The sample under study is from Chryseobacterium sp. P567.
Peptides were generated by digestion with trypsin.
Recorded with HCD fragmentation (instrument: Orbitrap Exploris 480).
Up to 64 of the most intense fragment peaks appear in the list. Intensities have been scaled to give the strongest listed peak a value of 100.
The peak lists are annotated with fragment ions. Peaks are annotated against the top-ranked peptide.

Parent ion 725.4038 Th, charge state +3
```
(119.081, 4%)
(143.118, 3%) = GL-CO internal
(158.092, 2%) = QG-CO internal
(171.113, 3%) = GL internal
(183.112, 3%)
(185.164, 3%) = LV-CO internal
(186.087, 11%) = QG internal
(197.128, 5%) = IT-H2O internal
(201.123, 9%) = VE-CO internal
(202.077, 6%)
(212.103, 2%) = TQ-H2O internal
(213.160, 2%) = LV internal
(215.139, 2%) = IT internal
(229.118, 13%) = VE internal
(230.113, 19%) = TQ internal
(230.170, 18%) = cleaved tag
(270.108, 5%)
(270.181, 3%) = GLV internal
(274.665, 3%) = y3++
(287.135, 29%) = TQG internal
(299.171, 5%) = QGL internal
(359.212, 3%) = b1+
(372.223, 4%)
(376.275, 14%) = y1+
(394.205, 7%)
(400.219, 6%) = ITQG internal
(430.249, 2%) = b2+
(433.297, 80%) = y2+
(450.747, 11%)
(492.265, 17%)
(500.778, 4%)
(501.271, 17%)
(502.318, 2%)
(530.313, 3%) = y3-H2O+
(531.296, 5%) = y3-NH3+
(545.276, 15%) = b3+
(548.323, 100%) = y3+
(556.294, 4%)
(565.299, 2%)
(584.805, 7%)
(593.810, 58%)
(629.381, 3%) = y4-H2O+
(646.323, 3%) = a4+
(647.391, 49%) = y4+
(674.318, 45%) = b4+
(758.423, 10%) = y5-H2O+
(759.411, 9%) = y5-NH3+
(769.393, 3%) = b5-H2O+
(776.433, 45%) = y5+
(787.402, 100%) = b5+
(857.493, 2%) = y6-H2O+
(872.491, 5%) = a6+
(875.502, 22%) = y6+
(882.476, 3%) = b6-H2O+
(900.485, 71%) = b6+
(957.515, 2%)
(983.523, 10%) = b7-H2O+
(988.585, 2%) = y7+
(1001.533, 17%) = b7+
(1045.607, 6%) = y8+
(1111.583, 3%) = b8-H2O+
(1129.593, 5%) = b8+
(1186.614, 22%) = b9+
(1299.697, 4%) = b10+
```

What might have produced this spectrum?
(+229.16)-EADELITQGLVEVN(+0.98)GK(+229.16) (prob. 99%)

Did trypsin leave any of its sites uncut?
None.

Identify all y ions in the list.
y1, y2, y3, y4, y5, y6, y7 and y8.

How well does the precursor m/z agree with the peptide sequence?
Theory gives m/z 725.4034; the error is then +0.5 ppm.

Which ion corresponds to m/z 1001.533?
m/z 1001.533 is identified as b7+, representing the first 7 residues (EADELIT), charge 1+.